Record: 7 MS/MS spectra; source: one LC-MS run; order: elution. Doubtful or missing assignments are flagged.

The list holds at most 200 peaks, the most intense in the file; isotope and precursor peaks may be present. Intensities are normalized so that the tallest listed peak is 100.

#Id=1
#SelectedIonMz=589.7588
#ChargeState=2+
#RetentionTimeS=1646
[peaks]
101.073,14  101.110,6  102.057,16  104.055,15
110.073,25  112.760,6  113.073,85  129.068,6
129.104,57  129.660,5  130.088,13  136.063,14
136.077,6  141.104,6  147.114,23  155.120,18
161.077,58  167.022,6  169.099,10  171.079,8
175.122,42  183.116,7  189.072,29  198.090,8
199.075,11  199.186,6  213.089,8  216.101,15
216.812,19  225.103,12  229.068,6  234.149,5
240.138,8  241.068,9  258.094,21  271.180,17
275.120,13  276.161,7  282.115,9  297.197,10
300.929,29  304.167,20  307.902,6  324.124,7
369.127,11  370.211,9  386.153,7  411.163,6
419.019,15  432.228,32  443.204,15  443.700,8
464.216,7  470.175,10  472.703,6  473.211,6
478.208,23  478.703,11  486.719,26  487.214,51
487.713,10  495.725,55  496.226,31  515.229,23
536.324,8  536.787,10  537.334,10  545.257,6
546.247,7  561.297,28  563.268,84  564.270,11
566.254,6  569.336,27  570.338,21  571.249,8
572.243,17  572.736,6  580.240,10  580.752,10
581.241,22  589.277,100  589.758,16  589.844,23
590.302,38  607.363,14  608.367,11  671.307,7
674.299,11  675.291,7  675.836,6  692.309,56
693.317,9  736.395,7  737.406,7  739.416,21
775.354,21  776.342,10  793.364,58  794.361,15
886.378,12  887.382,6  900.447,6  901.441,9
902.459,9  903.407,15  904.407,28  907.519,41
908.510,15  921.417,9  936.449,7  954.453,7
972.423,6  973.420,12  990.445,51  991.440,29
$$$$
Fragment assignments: 101.073 (Imm-Q), 102.057 (Imm-E), 104.055 (Imm-M), 161.077 (a2), 175.122 (y1), 189.072 (b2), 198.090 (int(S[Dehydrated]Q)), 258.094 (b3), 304.167 (y2), 369.127 (b4-NH3), 386.153 (b4), 432.228 (y3), 470.175 (b5-NH3), 486.719 (y8-H2O^2+), 487.214 (y8-NH3^2+), 487.713 (y8-NH3^2+ isotope), 495.725 (y8^2+), 496.226 (y8^2+ isotope), 545.257 (y4-H2O), 546.247 (y4-NH3), 563.268 (y4), 564.270 (y4 isotope), 580.752 (precursor-H2O^2+), 581.241 (precursor-NH3^2+), 589.758 (precursor^2+), 674.299 (y5-H2O), 675.291 (y5-NH3), 692.309 (y5), 693.317 (y5 isotope), 775.354 (y6-H2O), 776.342 (y6-NH3), 793.364 (y6), 794.361 (y6 isotope), 903.407 (y7-H2O), 904.407 (y7-NH3), 921.417 (y7), 972.423 (y8-H2O), 973.420 (y8-NH3), 990.445 (y8), 991.440 (y8 isotope)
Possible peptides:
1. GMS[Dehydrated]QTEMQER [probable]
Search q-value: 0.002
Order taken from the database: G1-M2

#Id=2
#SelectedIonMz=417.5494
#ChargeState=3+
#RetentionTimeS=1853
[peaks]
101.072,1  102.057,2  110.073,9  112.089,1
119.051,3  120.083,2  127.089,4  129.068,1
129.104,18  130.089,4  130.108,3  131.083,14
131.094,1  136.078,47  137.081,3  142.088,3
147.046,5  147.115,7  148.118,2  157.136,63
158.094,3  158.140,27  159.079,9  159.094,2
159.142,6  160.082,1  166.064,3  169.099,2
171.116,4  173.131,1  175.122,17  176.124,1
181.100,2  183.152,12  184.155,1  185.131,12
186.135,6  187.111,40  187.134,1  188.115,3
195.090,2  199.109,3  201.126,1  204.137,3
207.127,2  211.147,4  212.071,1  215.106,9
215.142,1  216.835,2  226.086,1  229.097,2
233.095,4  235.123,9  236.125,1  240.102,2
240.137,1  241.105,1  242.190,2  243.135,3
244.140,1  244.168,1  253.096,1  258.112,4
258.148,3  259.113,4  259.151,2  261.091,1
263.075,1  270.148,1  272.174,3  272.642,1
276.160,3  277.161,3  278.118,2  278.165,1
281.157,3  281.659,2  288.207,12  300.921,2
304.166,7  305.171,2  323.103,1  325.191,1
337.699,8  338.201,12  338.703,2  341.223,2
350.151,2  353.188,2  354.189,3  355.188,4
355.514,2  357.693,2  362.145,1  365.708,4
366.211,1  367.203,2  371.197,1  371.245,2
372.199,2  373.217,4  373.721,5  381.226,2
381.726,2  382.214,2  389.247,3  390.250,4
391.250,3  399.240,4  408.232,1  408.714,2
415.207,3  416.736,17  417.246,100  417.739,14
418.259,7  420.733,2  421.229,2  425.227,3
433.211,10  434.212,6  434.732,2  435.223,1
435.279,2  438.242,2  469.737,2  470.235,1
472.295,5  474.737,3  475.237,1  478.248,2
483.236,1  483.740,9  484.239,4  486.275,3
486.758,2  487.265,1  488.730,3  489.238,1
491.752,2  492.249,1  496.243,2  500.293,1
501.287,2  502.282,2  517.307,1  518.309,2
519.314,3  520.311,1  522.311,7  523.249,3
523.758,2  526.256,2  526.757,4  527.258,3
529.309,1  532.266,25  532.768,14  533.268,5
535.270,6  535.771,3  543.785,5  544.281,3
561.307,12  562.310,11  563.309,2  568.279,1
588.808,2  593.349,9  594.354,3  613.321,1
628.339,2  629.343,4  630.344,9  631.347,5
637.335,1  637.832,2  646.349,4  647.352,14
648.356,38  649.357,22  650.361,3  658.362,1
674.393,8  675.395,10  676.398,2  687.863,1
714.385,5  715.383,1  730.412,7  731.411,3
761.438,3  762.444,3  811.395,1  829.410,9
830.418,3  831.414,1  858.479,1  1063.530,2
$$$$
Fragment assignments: 101.072 (Imm-Q), 110.073 (Imm-H), 112.089 (Imm-R-NH3), 120.083 (Imm-F), 136.078 (Imm-Y), 137.081 (Imm-Y isotope), 158.094 (y1-NH3), 175.122 (y1), 176.124 (y1 isotope), 261.091 (b2-NH3), 278.118 (b2), 288.207 (y2), 365.708 (y6^2+), 366.211 (y6^2+ isotope), 420.733 (y7-H2O^2+), 421.229 (y7-NH3^2+), 435.279 (y3), 478.248 (y8-NH3^2+), 486.758 (y8^2+), 487.265 (y8^2+ isotope), 522.311 (y4), 535.270 (y9-NH3^2+), 535.771 (y9-NH3^2+ isotope), 543.785 (y9^2+), 544.281 (y9^2+ isotope), 593.349 (y5), 594.354 (y5 isotope), 730.412 (y6), 731.411 (y6 isotope), 858.479 (y7)
Possible peptides:
1. YNNQHASFIR at M+1 [secure]
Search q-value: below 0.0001
Order taken from the database: none

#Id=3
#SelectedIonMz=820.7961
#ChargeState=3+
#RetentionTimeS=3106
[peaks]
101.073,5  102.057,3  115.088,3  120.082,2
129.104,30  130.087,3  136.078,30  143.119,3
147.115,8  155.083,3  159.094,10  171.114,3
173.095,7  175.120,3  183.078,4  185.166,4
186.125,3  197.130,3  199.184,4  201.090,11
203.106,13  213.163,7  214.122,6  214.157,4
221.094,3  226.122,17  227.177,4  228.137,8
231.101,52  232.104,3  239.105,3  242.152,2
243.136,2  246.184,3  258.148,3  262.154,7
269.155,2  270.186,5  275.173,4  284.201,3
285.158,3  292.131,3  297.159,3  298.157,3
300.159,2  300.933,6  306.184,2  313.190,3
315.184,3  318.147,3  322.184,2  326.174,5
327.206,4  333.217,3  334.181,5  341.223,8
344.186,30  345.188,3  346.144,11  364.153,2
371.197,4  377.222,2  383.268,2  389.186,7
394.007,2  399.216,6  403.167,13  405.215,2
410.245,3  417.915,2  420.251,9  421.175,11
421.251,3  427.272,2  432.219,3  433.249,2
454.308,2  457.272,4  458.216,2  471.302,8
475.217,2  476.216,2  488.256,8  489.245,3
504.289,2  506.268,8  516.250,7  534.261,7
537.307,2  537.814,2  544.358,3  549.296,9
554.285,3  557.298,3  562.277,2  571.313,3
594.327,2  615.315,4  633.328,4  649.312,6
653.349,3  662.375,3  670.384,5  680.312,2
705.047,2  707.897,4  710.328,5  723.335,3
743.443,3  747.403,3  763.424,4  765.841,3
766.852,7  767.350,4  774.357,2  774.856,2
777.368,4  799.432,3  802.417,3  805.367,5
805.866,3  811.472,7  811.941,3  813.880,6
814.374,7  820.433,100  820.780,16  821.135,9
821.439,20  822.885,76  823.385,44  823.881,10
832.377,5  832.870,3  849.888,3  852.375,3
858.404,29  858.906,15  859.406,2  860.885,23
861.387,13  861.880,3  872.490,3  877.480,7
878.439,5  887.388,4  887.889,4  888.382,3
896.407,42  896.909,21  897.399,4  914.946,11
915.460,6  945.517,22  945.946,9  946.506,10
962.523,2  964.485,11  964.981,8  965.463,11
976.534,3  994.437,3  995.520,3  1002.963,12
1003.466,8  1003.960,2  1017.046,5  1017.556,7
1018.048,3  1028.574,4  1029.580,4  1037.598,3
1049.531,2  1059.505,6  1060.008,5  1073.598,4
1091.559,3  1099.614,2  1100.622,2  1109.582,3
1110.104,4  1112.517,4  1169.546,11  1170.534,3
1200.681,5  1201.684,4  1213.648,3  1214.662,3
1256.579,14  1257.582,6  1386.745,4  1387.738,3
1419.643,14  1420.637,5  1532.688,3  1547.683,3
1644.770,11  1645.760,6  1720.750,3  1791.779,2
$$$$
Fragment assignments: 101.073 (Imm-Q), 102.057 (Imm-E), 120.082 (Imm-F), 129.104 (y1-H2O), 130.087 (y1-NH3), 136.078 (Imm-Y), 147.115 (y1), 159.094 (Imm-W), 258.148 (y2-NH3), 275.173 (y2), 410.245 (b4-NH3), 427.272 (b4), 471.302 (y4), 537.307 (y9^2+), 537.814 (y9^2+ isotope), 747.403 (y6), 945.517 (y8), 1017.046 (y17^2+), 1017.556 (y17^2+ isotope), 1037.598 (b10), 1073.598 (y9), 1109.582 (y19^2+), 1200.681 (b11), 1201.684 (b11 isotope), 1386.745 (b12), 1387.738 (b12 isotope)
Possible peptides:
1. KIGQPVEITAYWKPTFEPVQK at M+1 [favoured]

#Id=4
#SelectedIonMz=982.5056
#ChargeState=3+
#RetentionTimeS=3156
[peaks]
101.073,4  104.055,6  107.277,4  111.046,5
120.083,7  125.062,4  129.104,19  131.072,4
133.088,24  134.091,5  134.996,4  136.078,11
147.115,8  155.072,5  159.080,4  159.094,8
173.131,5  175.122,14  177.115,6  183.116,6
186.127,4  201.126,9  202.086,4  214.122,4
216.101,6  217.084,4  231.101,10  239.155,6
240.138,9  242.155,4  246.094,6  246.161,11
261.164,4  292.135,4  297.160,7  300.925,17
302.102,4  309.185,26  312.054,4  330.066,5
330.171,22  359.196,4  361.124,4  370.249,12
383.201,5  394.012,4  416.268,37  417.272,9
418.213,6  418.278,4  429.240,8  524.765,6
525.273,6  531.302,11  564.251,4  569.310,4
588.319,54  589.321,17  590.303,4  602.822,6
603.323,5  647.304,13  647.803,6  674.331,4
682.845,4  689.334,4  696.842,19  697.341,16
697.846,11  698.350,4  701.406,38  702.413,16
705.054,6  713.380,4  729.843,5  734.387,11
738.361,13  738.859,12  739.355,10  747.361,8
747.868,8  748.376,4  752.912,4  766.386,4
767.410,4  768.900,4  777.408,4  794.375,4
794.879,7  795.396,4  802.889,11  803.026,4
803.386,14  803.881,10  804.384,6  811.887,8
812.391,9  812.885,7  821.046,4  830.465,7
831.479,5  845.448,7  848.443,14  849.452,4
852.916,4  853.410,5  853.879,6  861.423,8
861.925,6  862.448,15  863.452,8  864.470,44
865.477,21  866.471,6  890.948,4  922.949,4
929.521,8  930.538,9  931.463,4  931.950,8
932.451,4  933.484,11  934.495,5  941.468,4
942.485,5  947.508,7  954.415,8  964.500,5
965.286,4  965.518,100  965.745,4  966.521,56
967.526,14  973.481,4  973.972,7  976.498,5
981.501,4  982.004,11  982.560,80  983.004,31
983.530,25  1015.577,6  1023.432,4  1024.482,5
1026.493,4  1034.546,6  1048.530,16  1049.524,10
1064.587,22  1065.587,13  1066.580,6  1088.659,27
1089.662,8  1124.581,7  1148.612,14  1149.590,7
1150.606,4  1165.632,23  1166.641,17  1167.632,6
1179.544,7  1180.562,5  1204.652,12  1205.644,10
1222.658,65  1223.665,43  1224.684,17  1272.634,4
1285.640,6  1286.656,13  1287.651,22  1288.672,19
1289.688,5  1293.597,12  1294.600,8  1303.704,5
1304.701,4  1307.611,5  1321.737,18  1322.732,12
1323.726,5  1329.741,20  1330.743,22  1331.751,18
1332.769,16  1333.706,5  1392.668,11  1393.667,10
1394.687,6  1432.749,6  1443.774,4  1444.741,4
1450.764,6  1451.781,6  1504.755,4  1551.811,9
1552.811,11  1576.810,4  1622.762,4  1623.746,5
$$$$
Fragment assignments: 101.073 (Imm-Q), 104.055 (Imm-M), 136.078 (Imm-Y), 159.080 (int(GT)), 173.131 (int(IS-CO)), 175.122 (y1), 177.115 (b3-NH3^2+), 183.116 (int(IS-H2O)), 186.127 (int(NV-CO)), 201.126 (int(IS)), 202.086 (int(SN)), 214.122 (int(NV)), 231.101 (int(TE)), 239.155 (b2-H2O), 240.138 (b2-NH3), 242.155 (int(QI)), 246.094 (int(MN)), 246.161 (y2), 292.135 (int(YQ)), 330.171 (int(VTE)), 359.196 (int(GTVT)), 361.124 (int(DMN)), 370.249 (b3), 416.268 (y4), 417.272 (y4 isotope), 418.278 (y4 2nd isotope), 429.240 (int(VTEV)), 524.765 (b9^2+), 531.302 (y5), 588.319 (y6), 589.321 (y6 isotope), 602.822 (y12-H2O^2+), 603.323 (y12-H2O^2+ isotope), 647.304 (b11^2+), 647.803 (b11^2+ isotope), 696.842 (b12^2+), 697.341 (b12^2+ isotope), 697.846 (b12^2+ 2nd isotope), 698.350 (b12^2+ 3rd isotope), 701.406 (y7), 702.413 (y7 isotope), 734.387 (b6), 738.361 (b13-H2O^2+), 738.859 (b13-H2O^2+ isotope), 739.355 (b13-H2O^2+ 2nd isotope), 747.361 (b13^2+), 747.868 (b13^2+ isotope), 748.376 (b13^2+ 2nd isotope), 767.410 (y15-H2O^2+), 802.889 (b14-H2O^2+), 803.386 (b14-NH3^2+), 803.881 (b14-NH3^2+ isotope), 804.384 (b14-NH3^2+ 2nd isotope), 811.887 (b14^2+), 812.391 (b14^2+ isotope), 852.916 (b15-NH3^2+), 853.410 (b15-NH3^2+ isotope), 861.423 (b15^2+), 861.925 (b15^2+ isotope), 862.448 (b7), 863.452 (b7 isotope), 864.470 (y8), 865.477 (y8 isotope), 931.463 (b17-H2O^2+), 931.950 (b17-NH3^2+), 932.451 (b17-NH3^2+ isotope), 933.484 (b8), 934.495 (b8 isotope), 947.508 (y9-H2O), 965.518 (y9), 966.521 (y9 isotope), 967.526 (y9 2nd isotope), 1048.530 (b9), 1049.524 (b9 isotope), 1064.587 (y10), 1065.587 (y10 isotope), 1148.612 (y11-NH3), 1165.632 (y11), 1166.641 (y11 isotope), 1179.544 (b10), 1204.652 (y12-H2O), 1222.658 (y12), 1223.665 (y12 isotope), 1287.651 (y24^2+), 1293.597 (b11), 1294.600 (b11 isotope), 1303.704 (y13-H2O), 1304.701 (y13-H2O isotope), 1321.737 (y13), 1322.732 (y13 isotope), 1323.726 (y13 2nd isotope), 1392.668 (b12), 1393.667 (b12 isotope), 1432.749 (y14-H2O), 1450.764 (y14), 1551.811 (y15), 1552.811 (y15 isotope), 1622.762 (b14)
Possible peptides:
1. KQISNYQADMNVTEVGTVTYIGDGIAR at M+2 [secure]
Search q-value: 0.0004
Order taken from the database: K1-I3, S4-Y6, G24-I25

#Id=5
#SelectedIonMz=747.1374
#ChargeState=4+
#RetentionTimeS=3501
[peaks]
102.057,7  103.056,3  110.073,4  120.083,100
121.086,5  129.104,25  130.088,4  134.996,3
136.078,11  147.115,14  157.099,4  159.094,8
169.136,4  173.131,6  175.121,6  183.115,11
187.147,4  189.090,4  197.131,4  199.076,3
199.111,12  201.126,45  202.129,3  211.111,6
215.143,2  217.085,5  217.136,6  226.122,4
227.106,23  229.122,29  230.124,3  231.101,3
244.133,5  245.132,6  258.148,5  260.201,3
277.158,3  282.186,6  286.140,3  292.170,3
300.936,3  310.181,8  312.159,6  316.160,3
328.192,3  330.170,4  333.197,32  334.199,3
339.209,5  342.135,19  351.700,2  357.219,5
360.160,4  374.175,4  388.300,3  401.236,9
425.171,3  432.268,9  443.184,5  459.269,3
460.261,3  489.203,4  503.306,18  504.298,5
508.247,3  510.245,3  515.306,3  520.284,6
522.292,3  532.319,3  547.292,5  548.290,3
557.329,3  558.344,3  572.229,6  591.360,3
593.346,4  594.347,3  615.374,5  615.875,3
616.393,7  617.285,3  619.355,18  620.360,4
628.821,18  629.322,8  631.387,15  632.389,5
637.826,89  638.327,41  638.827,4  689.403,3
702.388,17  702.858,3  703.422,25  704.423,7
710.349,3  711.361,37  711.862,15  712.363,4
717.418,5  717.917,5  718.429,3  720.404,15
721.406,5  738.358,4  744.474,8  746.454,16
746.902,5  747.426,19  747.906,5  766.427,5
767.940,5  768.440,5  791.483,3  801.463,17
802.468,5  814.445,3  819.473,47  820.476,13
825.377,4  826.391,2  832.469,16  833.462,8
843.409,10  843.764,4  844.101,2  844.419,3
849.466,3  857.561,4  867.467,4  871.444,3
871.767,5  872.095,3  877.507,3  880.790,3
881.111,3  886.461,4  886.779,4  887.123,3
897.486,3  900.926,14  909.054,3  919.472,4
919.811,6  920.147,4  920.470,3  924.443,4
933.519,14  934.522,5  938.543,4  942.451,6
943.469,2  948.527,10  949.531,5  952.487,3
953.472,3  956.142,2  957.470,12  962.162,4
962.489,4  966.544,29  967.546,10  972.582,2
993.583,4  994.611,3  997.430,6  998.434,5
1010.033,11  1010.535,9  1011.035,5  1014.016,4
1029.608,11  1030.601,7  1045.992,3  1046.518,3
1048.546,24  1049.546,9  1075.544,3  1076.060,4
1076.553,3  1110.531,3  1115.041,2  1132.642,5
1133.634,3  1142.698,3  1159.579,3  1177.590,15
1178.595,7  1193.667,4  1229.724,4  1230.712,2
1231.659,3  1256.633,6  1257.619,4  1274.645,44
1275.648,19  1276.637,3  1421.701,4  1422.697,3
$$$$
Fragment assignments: 102.057 (a1), 120.083 (Imm-F), 121.086 (Imm-F isotope), 129.104 (y1-H2O), 130.088 (y1-NH3), 136.078 (Imm-Y), 147.115 (y1), 201.126 (a2), 202.129 (a2 isotope), 211.111 (b2-H2O), 229.122 (b2), 230.124 (b2 isotope), 258.148 (int(SLG)), 260.201 (y2), 310.181 (b3-H2O), 328.192 (b3), 357.219 (int(DKL)), 388.300 (y3), 508.247 (int(ESYK)), 510.245 (int(SYKM)), 515.306 (y10^2+), 615.374 (y12^2+), 615.875 (y12^2+ isotope), 631.387 (y6), 632.389 (y6 isotope), 717.418 (y14^2+), 717.917 (y14^2+ isotope), 744.474 (y7), 767.940 (y15^2+), 768.440 (y15^2+ isotope), 832.469 (y16^2+), 857.561 (y8), 886.461 (y24^3+), 919.472 (y25^3+), 919.811 (y25^3+ isotope), 920.147 (y25^3+ 2nd isotope), 972.582 (y9), 1010.033 (y19^2+), 1010.535 (y19^2+ isotope), 1011.035 (y19^2+ 2nd isotope), 1029.608 (y10), 1075.544 (y20^2+), 1142.698 (y11), 1177.590 (b21^2+), 1229.724 (y12)
Possible peptides:
1. EVVESYKMPEEETGFSLGDLLGADKLK at M+1 [probable]
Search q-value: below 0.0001
Order taken from the database: E1-V2, E4-K7, P9-E11, G14-F15, G22-D24

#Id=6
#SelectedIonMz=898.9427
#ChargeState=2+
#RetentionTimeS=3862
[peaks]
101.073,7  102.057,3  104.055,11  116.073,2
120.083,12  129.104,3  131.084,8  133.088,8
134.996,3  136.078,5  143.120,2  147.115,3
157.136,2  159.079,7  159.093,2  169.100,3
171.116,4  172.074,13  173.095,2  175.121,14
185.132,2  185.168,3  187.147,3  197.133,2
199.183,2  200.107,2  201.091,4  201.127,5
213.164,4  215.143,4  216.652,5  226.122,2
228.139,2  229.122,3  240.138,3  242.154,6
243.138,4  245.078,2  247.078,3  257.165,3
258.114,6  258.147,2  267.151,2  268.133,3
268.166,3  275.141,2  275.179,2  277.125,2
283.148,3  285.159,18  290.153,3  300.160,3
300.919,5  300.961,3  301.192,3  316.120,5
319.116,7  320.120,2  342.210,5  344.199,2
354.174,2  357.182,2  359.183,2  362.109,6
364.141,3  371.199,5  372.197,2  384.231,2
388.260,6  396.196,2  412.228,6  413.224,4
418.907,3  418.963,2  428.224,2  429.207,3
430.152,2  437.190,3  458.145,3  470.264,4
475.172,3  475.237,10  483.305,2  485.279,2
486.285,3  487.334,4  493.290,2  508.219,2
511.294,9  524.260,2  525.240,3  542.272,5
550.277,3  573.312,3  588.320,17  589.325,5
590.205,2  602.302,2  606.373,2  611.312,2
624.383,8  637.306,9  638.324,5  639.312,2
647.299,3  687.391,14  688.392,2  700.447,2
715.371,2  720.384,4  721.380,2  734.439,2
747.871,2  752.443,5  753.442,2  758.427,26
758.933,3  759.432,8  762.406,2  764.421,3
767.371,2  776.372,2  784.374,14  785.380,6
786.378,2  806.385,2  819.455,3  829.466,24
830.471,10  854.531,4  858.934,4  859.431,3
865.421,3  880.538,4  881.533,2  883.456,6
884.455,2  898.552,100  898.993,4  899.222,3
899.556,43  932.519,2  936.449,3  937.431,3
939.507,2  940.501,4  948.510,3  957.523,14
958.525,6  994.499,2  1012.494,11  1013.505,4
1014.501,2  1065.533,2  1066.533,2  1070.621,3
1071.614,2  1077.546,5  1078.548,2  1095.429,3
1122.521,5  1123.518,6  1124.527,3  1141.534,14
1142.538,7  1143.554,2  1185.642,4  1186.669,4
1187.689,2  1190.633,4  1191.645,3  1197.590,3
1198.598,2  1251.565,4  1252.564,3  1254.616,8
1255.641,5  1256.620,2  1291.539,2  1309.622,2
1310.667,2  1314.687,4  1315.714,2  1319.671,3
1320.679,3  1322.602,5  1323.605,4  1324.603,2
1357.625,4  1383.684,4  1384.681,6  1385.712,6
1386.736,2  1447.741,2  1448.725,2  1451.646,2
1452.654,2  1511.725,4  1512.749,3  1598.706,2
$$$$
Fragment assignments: 101.073 (Imm-Q), 102.057 (Imm-E), 104.055 (Imm-M), 120.083 (Imm-F), 172.074 (b2), 175.121 (y1), 257.165 (a3), 267.151 (b3-H2O), 268.133 (b3-NH3), 285.159 (b3), 290.153 (y2), 371.199 (int(LQE)), 396.196 (b4-NH3), 413.224 (b4), 437.190 (y3), 525.240 (b5-NH3), 550.277 (y4), 637.306 (y5), 638.324 (b6-NH3), 767.371 (b7-NH3), 784.374 (y6), 785.380 (y6 isotope), 786.378 (y6 2nd isotope), 994.499 (b9-H2O), 1123.518 (y9-H2O), 1124.527 (y9-H2O isotope), 1141.534 (y9), 1142.538 (y9 isotope), 1254.616 (y10), 1319.671 (y11-CH4SO), 1320.679 (y11-CH4SO isotope), 1511.725 (y12)
Possible peptides:
1. NGLQELEEVFSLM[Oxidation]DR at M+1 [secure]
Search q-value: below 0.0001
Order taken from the database: N1-G2, E7-V9

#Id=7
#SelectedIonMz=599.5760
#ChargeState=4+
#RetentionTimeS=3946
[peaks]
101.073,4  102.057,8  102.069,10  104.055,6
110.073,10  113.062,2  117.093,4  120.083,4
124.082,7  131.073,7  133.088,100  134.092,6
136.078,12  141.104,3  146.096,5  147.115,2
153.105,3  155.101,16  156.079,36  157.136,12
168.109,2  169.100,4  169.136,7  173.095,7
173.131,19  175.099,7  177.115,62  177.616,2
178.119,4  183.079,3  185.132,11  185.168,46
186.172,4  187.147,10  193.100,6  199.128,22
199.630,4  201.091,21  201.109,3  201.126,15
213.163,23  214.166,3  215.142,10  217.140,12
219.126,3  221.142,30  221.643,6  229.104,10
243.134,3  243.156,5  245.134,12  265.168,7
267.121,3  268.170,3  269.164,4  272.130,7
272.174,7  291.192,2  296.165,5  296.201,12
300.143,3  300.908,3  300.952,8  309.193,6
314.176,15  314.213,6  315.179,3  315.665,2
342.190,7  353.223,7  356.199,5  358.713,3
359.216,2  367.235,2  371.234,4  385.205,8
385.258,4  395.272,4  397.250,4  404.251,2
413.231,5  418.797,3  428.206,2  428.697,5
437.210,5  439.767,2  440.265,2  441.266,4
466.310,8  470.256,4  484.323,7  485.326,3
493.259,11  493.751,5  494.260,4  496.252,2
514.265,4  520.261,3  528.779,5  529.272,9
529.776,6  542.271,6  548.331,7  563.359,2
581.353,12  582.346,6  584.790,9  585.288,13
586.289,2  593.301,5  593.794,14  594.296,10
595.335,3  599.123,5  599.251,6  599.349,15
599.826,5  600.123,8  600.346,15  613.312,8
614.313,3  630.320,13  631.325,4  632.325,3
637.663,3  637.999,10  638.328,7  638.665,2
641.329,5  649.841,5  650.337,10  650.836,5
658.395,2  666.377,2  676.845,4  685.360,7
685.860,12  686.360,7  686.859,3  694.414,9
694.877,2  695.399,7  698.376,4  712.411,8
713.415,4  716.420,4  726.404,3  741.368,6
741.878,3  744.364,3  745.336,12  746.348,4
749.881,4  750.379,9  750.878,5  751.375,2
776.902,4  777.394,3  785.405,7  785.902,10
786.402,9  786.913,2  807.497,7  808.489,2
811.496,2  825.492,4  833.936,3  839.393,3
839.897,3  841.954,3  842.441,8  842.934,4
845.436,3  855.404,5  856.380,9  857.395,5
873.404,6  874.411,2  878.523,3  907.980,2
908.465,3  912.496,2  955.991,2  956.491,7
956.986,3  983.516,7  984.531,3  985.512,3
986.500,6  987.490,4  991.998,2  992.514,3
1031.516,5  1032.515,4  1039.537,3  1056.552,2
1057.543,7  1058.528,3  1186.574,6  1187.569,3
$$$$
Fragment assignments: 101.073 (Imm-Q), 102.057 (Imm-E), 104.055 (Imm-M), 110.073 (Imm-H), 156.079 (y1), 185.168 (a2), 186.172 (a2 isotope), 213.163 (b2), 214.166 (b2 isotope), 268.170 (int(VAP)), 269.164 (y2), 272.130 (int(AEA)), 296.165 (int(LAE-H2O)), 296.201 (b3-H2O), 300.143 (int(APM)), 314.176 (int(LAE)), 314.213 (b3), 315.179 (int(LAE) isotope), 315.665 (y5^2+), 342.190 (int(PML)), 356.199 (y3), 395.272 (b4-H2O), 413.231 (int(APML)), 428.206 (y7-H2O^2+), 428.697 (y7-NH3^2+), 437.210 (y7^2+), 466.310 (b5-H2O), 484.323 (b5), 485.326 (b5 isotope), 493.259 (y4), 493.751 (y8^2+), 494.260 (y4 isotope), 520.261 (y9-H2O^2+), 529.272 (y9^2+), 529.776 (y9^2+ isotope), 542.271 (int(PMLAE)), 563.359 (b6-H2O), 584.790 (y10-H2O^2+), 585.288 (y10-NH3^2+), 593.794 (y10^2+), 594.296 (y10^2+ isotope), 613.312 (int(PMLAEA)), 614.313 (int(PMLAEA) isotope), 630.320 (y5), 631.325 (y5 isotope), 632.325 (y5 2nd isotope), 637.999 (y17^3+), 638.328 (y17^3+ isotope), 638.665 (y17^3+ 2nd isotope), 641.329 (y11-H2O^2+), 650.337 (y11^2+), 650.836 (y11^2+ isotope), 676.845 (y12-H2O^2+), 685.860 (y12^2+), 686.360 (y12^2+ isotope), 686.859 (y12^2+ 2nd isotope), 694.414 (b7-H2O), 712.411 (b7), 713.415 (b7 isotope), 741.368 (y13-H2O^2+), 750.379 (y13^2+), 750.878 (y13^2+ isotope), 751.375 (y13^2+ 2nd isotope), 777.394 (y14-NH3^2+), 785.902 (y14^2+), 786.402 (y14^2+ isotope), 807.497 (b8-H2O), 833.936 (y15-NH3^2+), 842.441 (y15^2+), 855.404 (y7-H2O), 856.380 (y7-NH3), 873.404 (y7), 874.411 (y7 isotope), 878.523 (b9-H2O), 956.491 (y17^2+), 956.986 (y17^2+ isotope), 986.500 (y8), 991.998 (y18^2+), 1057.543 (y9), 1186.574 (y10), 1187.569 (y10 isotope)
Possible peptides:
1. VLTVAPMLAEAIEAIQN[Deamidated]HHSIH [secure]
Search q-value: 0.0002
Order taken from the database: V1-L2, P6-M7, Q16-N17

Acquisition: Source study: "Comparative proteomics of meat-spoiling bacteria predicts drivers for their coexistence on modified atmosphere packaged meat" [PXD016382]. Recorded for this sample: material: bacterial cells; medium: meat simulation medium; time: exponential growth phase. Proteins were digested with trypsin. Measured on Q Exactive HF-X (HCD).